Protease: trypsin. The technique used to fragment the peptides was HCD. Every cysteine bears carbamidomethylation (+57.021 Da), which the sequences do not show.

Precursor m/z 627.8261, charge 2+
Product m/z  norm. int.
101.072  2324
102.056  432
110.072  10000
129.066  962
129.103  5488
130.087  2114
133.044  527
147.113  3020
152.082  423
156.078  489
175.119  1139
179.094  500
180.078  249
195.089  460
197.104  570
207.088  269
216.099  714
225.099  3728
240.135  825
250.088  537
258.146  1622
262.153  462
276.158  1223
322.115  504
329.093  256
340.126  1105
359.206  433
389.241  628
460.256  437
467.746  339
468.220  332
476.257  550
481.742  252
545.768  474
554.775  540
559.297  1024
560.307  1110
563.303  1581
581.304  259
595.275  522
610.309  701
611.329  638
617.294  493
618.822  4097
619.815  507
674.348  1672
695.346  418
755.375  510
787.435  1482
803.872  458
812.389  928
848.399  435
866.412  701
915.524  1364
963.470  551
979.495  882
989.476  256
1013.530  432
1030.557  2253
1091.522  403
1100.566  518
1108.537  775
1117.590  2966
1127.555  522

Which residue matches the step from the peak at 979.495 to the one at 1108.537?
The residue matching the gap of 129.042 is glutamate (E), residue mass 129.043.

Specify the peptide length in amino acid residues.
Its length is 11 residues.

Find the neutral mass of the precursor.
The calculation (m/z − 1.00728) × 2 returns 1253.638 Da.

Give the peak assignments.
102.056  immonium E
110.072  immonium H
129.103  y1-H2O
130.087  y1-NH3
147.113  y1
197.104  a2
207.088  b2-H2O
225.099  b2
258.146  y2-H2O
276.158  y2
322.115  b3-H2O
340.126  b3
389.241  y3
468.220  b4
481.742  b9-NH3(2+)
545.768  b10-H2O(2+)
554.775  b10(2+)
559.297  y10(2+)
560.307  y5
581.304  b5
618.822  parent-H2O(2+)
674.348  y6
695.346  b6
787.435  y7
848.399  b8-H2O
866.412  b8
915.524  y8
979.495  b9
1013.530  y9-NH3
1030.557  y9
1091.522  b10-NH3
1100.566  y10-NH3
1108.537  b10
1117.590  y10

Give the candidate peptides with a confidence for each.
HSDKLNGNLEK [0.99]

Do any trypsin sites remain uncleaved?
Yes: after K4 (1 in all).

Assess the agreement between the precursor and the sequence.
Against the calculated m/z of 627.8255, the error is +1.0 ppm.

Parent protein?
Kinesin-like protein KIF11 (KIF11, P52732), residues 800 to 810.

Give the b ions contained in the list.
b2, b3, b4, b5, b6, b8, b9 and b10.